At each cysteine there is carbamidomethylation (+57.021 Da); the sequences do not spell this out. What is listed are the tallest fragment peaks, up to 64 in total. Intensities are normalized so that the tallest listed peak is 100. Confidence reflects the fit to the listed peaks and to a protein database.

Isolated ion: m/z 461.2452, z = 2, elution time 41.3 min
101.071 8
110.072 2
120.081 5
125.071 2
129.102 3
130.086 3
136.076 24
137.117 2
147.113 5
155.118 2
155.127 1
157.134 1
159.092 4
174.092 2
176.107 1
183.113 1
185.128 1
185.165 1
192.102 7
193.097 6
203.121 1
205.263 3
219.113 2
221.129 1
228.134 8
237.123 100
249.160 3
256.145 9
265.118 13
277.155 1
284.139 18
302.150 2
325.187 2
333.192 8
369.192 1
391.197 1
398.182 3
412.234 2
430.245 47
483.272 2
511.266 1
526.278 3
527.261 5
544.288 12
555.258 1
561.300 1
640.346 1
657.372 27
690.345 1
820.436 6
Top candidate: TYLNPWK (very high, 99%)
PTMs: none
Precursor error: +0.3 ppm
Matched intensity: 84%
Cleavages seen: 6 of 6
Source protein: Serine/threonine-protein kinase Chk1 (CHEK1, O14757)
Residues: 226-232
Organism: Homo sapiens
Residues whose order the peaks leave open: none
Fragment ions: [(147.113, "y1"), (333.192, "y2"), (430.245, "y3"), (544.288, "y4"), (657.372, "y5"), (820.436, "y6"), (265.118, "b2"), (129.102, "y1-H2O"), (130.086, "y1-NH3"), (412.234, "y3-H2O"), (526.278, "y4-H2O"), (527.261, "y4-NH3"), (640.346, "y5-NH3"), (237.123, "a2"), (228.134, "int LN"), (249.160, "int YL-CO"), (256.145, "int PW-CO"), (277.155, "int YL"), (284.139, "int PW"), (325.187, "int LNP"), (391.197, "int YLN"), (398.182, "int NPW"), (511.266, "int LNPW"), (136.076, "Imm-Y"), (159.092, "Imm-W")]

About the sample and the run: Sample origin: Homo sapiens. Sample details: strain: HEK293; material: cells; method: SILAC labelling; fraction: 05. The peptides come from proteins digested with trypsin. Precursor fragmentation: HCD.